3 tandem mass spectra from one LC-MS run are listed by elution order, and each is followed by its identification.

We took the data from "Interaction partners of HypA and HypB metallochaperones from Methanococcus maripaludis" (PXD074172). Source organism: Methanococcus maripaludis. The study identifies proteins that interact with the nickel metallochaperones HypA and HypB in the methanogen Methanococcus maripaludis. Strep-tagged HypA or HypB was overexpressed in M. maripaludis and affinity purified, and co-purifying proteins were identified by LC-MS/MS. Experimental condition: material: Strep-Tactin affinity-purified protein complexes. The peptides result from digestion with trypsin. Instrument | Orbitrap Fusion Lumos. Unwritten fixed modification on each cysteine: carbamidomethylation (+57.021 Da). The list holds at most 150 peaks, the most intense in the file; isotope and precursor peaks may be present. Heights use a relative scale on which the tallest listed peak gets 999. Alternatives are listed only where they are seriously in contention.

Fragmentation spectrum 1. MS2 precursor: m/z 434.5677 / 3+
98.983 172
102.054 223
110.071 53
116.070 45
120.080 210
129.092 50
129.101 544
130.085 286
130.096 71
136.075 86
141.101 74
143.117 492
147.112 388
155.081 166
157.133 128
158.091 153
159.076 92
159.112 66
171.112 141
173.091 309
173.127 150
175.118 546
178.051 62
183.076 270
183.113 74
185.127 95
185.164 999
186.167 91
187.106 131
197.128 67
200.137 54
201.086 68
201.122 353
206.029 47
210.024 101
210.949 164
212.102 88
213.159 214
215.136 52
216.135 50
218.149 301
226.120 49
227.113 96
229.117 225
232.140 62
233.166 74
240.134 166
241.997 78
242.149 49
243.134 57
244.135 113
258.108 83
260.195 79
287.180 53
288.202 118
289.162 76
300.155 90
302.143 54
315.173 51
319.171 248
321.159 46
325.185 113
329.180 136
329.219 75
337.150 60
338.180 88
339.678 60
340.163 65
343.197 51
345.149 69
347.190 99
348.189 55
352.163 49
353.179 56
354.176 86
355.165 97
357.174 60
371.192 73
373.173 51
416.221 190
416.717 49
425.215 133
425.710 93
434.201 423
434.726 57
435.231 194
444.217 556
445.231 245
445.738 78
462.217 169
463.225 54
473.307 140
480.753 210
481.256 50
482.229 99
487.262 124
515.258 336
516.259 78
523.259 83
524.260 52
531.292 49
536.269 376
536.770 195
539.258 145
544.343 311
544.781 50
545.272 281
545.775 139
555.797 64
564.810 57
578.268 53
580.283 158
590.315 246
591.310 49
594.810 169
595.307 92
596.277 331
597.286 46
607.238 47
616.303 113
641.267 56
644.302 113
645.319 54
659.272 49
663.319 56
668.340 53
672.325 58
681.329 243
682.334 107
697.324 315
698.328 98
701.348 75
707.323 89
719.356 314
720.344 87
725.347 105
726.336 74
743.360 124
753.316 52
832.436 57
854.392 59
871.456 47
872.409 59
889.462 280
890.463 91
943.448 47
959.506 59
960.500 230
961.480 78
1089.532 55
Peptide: LVEAGLEKDQ[Deamidated]AK (secure)
Modified residues: deamidation on Q10; Calculated mass: 1300.6874 Da; Share of listed intensity explained: 36%; Order not shown by the fragments: none
Interpreted peaks: a2 (185.164) | y1-H2O (129.101) | y1 (147.112) | y10-H2O(2+) (536.269) | y2-NH3 (201.122) | y6 (719.356) | y2 (218.149) | y1-NH3 (130.085) | y10(2+) (545.272) | y8 (889.462) | y5 (590.315) | y8(2+) (445.231) | y9 (960.500) | Imm-E (102.054) | b2 (213.159) | y9(2+) (480.753) | y10-H2O(2+) iso1 (536.770) | y11(2+) (594.810) | y4 (462.217) | y10(2+) iso1 (545.775) | y3-H2O (329.180) | y3 (347.190) | y11(2+) iso1 (595.307) | y8 iso1 (890.463) | a2 iso1 (186.167) | internal VEA (300.155) | internal EAG (258.108) | y6-H2O (701.348) | internal EAGL (371.192) | internal VEAG (357.174) | y7 (832.436) | y10 (1089.532) | y2-H2O (200.137) | internal EKD (373.173) | y9(2+) iso1 (481.256) | y7(2+) (416.717) | internal AGL (242.149) | y8-H2O (871.456)

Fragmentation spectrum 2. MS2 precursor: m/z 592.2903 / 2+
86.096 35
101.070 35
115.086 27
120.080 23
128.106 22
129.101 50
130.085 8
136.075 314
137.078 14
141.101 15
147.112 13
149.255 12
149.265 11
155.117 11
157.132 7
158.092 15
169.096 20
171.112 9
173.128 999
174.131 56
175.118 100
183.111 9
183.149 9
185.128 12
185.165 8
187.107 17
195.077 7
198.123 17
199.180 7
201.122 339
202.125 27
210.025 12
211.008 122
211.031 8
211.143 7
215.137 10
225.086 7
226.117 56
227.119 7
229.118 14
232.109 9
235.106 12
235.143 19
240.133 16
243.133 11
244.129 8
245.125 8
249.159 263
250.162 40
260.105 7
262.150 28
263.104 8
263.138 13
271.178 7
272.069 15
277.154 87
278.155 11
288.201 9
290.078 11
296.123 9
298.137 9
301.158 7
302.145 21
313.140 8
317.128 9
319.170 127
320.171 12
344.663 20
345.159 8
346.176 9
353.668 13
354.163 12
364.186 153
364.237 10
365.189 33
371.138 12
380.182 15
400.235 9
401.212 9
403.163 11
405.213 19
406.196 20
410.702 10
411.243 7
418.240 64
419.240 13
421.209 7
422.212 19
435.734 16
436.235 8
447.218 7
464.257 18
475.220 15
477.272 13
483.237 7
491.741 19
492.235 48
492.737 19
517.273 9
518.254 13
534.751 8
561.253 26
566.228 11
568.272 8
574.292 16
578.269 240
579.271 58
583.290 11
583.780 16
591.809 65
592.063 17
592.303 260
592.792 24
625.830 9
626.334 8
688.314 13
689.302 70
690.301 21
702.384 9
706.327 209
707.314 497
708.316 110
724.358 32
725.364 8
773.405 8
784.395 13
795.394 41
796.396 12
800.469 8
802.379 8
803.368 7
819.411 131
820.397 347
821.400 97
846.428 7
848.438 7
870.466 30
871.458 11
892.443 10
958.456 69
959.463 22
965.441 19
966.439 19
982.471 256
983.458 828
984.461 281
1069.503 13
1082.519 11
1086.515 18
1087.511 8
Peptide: TVYIQ[Deamidated]CVGSR (probable)
Modified residues: deamidation on Q5; Calculated mass: 1182.5703 Da; Share of listed intensity explained: 72%; Order not shown by the fragments: none
Interpreted peaks: a2 (173.128) | y8 (983.458) | y6 (707.314) | y7 (820.397) | b2 (201.122) | Imm-Y (136.075) | y8 iso1 (984.461) | internal YI-CO (249.159) | y5 (578.269) | b3 (364.186) | y3 (319.170) | y6 iso1 (708.316) | y1 (175.118) | y7 iso1 (821.400) | internal YI (277.154) | y6-H2O (689.302) | y4 (418.240) | y5 iso1 (579.271) | a2 iso1 (174.131) | internal VGS-H2O (226.117) | y8(2+) (492.235) | internal YI-CO iso1 (250.162) | Imm-L/I (86.096) | b3 iso1 (365.189) | y2 (262.150) | b2 iso1 (202.125) | y6-H2O iso1 (690.301) | y3-NH3 (302.145) | internal YIQ[Deamidated] (406.196) | y8(2+) iso1 (492.737) | internal VY-CO (235.143) | y8-H2O (965.441) | y8-H2O iso1 (966.439) | prec-NH3(2+) (583.780) | y1-NH3 (158.092) | Imm-Y iso1 (137.078) | b4 (477.272) | internal VY (263.138) | y4 iso1 (419.240) | y3 iso1 (320.171) | y6(2+) (354.163) | prec-H2O(2+) (583.290) | internal YI iso1 (278.155) | y9 (1082.519) | internal IQ[Deamidated] (243.133) | internal Q[Deamidated]C (290.078) | internal IQ[Deamidated]C (403.163) | internal YIQ[Deamidated]C (566.228) | y7(2+) (410.702) | internal IQ[Deamidated]-CO (215.137) | b3-H2O (346.176) | y4-H2O (400.235) | b2-H2O (183.111) | internal CVG (317.128) | internal CV-CO (232.109) | y4-NH3 (401.212) | internal VGS (244.129) | y6-H2O(2+) (345.159) | y7-H2O (802.379) | y2-NH3 (245.125) | internal CV (260.105) | y3-H2O (301.158) | y7-NH3 (803.368) | internal VGS-H2O iso1 (227.119)

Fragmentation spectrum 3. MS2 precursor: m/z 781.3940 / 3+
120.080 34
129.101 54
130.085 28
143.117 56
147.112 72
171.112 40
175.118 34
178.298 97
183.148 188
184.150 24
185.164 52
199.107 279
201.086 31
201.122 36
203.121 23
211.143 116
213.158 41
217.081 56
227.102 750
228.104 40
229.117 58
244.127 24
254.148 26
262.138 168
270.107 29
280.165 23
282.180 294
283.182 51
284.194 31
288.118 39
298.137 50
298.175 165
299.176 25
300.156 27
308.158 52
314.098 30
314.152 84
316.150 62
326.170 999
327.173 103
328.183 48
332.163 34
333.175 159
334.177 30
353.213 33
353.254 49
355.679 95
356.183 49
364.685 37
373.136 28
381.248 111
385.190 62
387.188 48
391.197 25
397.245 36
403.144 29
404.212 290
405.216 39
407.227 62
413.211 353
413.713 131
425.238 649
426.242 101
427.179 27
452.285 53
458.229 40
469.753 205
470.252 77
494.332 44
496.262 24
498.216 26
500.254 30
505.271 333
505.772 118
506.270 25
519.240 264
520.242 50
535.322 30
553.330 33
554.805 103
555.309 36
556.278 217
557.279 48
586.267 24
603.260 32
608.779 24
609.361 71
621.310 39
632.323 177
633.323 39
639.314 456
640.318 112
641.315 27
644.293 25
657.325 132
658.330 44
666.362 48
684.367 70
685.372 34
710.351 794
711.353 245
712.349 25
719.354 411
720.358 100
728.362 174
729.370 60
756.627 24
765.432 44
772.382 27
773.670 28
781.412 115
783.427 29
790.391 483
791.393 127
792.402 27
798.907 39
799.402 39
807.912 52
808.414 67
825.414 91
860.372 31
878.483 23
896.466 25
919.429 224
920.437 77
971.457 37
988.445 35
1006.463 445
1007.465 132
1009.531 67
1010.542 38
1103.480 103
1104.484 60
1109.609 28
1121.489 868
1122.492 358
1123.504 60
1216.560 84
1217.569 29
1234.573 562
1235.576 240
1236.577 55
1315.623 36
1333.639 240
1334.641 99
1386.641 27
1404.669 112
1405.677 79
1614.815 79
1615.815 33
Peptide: [Delta:H(2)C(2)]-EAVVMTAPIAVLDSEASLDAADK (probable)
Modified residues: an acetaldehyde adduct on the N-terminus; Calculated mass: 2341.1723 Da; Share of listed intensity explained: 82%; Order not shown by the fragments: E1-A2
Interpreted peaks: b3 (326.170) | y11 (1121.489) | b7-H2O (710.351) | b2 (227.102) | b4 (425.238) | y12 (1234.573) | y8 (790.391) | b6-H2O (639.314) | y10 (1006.463) | y7 (719.354) | y11 iso1 (1122.492) | internal API (282.180) | y4 (404.212) | a2 (199.107) | y5 (519.240) | b7-H2O iso1 (711.353) | y12 iso1 (1235.576) | y13 (1333.639) | y9 (919.429) | b5 (556.278) | internal PI-CO (183.148) | y6 (632.323) | b7 (728.362) | y2 (262.138) | a3 (298.175) | y3 (333.175) | b6 (657.325) | y10 iso1 (1007.465) | y8 iso1 (791.393) | internal PI (211.143) | y14 (1404.669) | b6-H2O iso1 (640.318) | internal PIAV (381.248) | y11-H2O (1103.480) | b3 iso1 (327.173) | b4 iso1 (426.242) | y7 iso1 (720.358) | y13 iso1 (1334.641) | b8 (825.414) | y12-H2O (1216.560) | internal VMT-H2O (314.152) | y16 (1614.815) | y14 iso1 (1405.677) | y9 iso1 (920.437) | y1 (147.112) | internal PIAVLD (609.361) | b10 (1009.531) | y16(2+) iso1 (808.414) | y3-NH3 (316.150) | b4-H2O (407.227) | y11 iso2 (1123.504) | b7 iso1 (729.370) | y11-H2O iso1 (1104.484) | internal LD (229.117) | internal AV-CO (143.117) | internal SE (217.081) | y12 iso2 (1236.577) | y1-H2O (129.101) | internal VL-CO (185.164) | y16(2+) (807.912) | b3-H2O (308.158) | internal API iso1 (283.182) | y5 iso1 (520.242) | internal VLD (328.183) | y4-NH3 (387.188) | b5 iso1 (557.279) | b6 iso1 (658.330) | internal PIAVL (494.332) | internal VL (213.158) | b2 iso1 (228.104) | internal AV (171.112) | internal SEA (288.118) | y16-H2O(2+) (798.907) | y4 iso1 (405.216) | y16-H2O(2+) iso1 (799.402) | y6 iso1 (633.323) | b10 iso1 (1010.542) | a4 (397.245) | y13-H2O (1315.623) | internal SL (201.122) | y10-H2O (988.445) | internal VMT (332.163) | y16 iso1 (1615.815) | internal EA (201.086) | internal IAV (284.194) | y3 iso1 (334.177) | internal SEA-H2O (270.107) | y12-H2O iso1 (1217.569) | internal DSEA (403.144) | internal DAAD (373.136) | y1-NH3 (130.085) | internal LDA (300.156) | y8 iso2 (792.402) | y8-H2O (772.382) | a3 iso1 (299.176) | y2-H2O (244.127) | internal PI-CO iso1 (184.150)